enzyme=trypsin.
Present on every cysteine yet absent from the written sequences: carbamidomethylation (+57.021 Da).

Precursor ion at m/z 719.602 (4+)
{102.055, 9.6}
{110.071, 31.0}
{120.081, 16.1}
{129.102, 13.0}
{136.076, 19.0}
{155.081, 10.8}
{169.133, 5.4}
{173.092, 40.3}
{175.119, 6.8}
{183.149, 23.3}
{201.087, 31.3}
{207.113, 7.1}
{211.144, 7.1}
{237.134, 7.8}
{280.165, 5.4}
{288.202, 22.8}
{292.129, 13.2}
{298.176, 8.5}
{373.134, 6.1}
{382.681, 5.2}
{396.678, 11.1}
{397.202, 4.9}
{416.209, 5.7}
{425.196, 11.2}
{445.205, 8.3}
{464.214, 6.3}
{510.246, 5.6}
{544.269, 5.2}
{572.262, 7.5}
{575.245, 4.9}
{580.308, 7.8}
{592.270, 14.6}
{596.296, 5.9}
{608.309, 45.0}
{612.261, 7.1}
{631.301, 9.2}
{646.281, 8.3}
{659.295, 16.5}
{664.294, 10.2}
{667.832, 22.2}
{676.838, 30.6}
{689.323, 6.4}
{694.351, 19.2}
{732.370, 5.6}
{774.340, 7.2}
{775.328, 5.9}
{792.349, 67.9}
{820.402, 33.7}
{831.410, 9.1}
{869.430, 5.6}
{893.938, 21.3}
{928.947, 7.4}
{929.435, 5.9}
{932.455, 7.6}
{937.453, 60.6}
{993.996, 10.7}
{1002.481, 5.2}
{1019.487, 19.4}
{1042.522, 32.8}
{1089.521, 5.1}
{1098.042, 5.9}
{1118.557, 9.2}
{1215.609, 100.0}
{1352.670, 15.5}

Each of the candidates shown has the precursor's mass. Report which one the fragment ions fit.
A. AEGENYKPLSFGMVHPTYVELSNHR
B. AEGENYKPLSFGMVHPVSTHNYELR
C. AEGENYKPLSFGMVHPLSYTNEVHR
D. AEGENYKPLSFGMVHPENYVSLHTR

B
Tally of matched b and y ions: 18 for A, 27 for B, 18 for C and 19 for D.

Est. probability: 95%
Peak labels: {"1215.609": "y10+", "792.349": "b7+", "937.453": "y16++", "608.309": "y10++", "173.092": "a2+", "820.402": "y14++", "1042.522": "y18++", "201.087": "b2+", "110.071": "immonium H", "676.838": "y11++", "183.149": "int PL-CO", "288.202": "y2+", "667.832": "y11-H2O++", "893.938": "y15++", "1019.487": "y8+", "694.351": "y5+", "136.076": "immonium Y", "120.081": "immonium F", "1352.670": "y11+", "292.129": "int SFG", "425.196": "int GMVH", "396.678": "b7++", "993.996": "y17++", "102.055": "immonium E", "1118.557": "y9+", "831.410": "y6+", "298.176": "int PLS", "445.205": "b8++", "580.308": "y4+", "237.134": "int VH", "932.455": "y7+", "928.947": "b17++", "774.340": "b7-H2O+", "211.144": "int PL", "175.119": "y1+", "596.296": "y15+++", "775.328": "b7-NH3+", "416.209": "y6++", "510.246": "y8++", "280.165": "int PLS-H2O", "1002.481": "b9+", "1089.521": "b10+"}